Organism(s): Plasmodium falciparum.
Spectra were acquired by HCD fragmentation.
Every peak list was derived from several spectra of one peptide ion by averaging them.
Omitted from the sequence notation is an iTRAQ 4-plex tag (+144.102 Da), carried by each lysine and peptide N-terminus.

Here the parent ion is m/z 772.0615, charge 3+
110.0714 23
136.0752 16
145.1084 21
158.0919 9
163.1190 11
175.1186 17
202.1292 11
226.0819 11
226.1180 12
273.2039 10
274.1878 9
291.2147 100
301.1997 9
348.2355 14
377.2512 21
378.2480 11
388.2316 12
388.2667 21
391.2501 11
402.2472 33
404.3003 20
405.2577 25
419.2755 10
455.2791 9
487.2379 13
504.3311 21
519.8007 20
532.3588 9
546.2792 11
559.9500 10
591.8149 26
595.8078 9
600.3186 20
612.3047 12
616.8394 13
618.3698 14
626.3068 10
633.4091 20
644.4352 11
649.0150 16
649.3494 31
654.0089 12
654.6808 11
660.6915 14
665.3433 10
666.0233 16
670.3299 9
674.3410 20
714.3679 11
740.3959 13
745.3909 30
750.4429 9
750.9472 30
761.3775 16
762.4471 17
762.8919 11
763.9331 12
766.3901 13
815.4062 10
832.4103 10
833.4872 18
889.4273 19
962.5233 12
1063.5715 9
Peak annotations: 291.2147 (y1 +K), 419.2755 (y2 +Q), 532.3588 (y3 +I), 633.4091 (y4 +T), 762.4471 (y5 +E), 833.4872 (y6 +A), 962.5233 (y7 +E), 1063.5715 (y8 +T), 202.1292 (b1 +G), 301.1997 (b2 +V), 546.2792 (b5 +MGG), 674.3410 (b6 +Q), 761.3775 (b7 +S), 832.4103 (b8 +A), 889.4273 (b9 +G), 626.3068 (b12++ +PQH), 274.1878 (y1-NH3), 402.2472 (y2-NH3), 591.8149 (y9-H2O++), 273.2039 (a2), 766.3901 (precursor-NH3+++), 226.1180 (int. PQ), 110.0714 (Imm-H), 145.1084 (whole tag)
Match: GVMGGQSAGPQHTEAETIQK, 99%
Modified residues: only the fixed ones; Bonds covered: 15 of 19; Order not fixed by the main ion series: M3-G5, P10-H12